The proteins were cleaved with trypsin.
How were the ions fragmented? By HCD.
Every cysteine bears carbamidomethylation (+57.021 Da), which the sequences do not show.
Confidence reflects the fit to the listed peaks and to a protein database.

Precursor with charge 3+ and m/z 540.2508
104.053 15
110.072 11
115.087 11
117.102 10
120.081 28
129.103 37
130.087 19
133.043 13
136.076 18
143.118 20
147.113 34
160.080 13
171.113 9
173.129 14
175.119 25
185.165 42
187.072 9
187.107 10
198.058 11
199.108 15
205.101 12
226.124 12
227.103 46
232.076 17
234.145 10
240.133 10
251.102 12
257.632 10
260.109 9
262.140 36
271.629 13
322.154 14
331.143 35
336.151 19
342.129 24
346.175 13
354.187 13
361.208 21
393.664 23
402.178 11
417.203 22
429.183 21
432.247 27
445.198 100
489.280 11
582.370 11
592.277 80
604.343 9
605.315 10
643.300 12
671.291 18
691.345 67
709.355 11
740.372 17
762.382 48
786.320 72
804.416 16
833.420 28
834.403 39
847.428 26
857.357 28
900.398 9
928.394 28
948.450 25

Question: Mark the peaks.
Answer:
y1	147.11
y2	262.14
y3	361.21
y4	432.25
y5	592.28
y6	691.35
y6^2+	346.18
y7	762.38
y8	833.42
y9	948.45
b4	445.20
b5^2+	271.63
b6	671.29
b6^2+	336.15
b7	786.32
b7^2+	393.66
b8	857.36
b8^2+	429.18
b9	928.39
y1-H2O	129.10
y1-NH3	130.09
a4	417.20
a6	643.30
a9	900.40
internal-AV-CO	143.12
internal-AV	171.11
internal-DA	187.07
internal-PE-CO	199.11
internal-PE	227.10
internal-CA	232.08
internal-VC	260.11
internal-AVC	331.14
internal-PED	342.13
internal-AAVC	402.18
Imm-C(cam)	133.04

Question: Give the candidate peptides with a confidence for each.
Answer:
#1 ARGCPEDAAVCAVDK (very high)